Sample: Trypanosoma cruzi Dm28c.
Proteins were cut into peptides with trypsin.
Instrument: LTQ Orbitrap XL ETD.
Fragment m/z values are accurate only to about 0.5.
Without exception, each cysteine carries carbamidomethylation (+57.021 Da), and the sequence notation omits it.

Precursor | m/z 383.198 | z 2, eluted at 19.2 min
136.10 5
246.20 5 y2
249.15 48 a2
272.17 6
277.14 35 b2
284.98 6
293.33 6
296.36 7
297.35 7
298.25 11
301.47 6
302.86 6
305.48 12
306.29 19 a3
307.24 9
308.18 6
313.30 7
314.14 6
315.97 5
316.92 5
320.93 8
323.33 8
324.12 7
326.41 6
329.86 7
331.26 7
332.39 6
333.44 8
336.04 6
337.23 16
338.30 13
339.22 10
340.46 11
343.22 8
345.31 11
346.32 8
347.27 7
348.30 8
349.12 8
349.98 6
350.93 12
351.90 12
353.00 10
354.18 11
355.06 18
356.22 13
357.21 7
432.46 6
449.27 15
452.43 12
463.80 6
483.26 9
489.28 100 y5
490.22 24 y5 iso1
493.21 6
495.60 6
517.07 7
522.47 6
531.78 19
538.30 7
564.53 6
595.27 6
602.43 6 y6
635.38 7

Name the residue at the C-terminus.
R, arginine.

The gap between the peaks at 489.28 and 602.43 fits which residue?
That is a gap of 113.15, so it matches leucine or isoleucine (L/I) (residue mass 113.08).

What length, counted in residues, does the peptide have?
7 residues long.

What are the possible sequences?
* YIGEGAR, 95%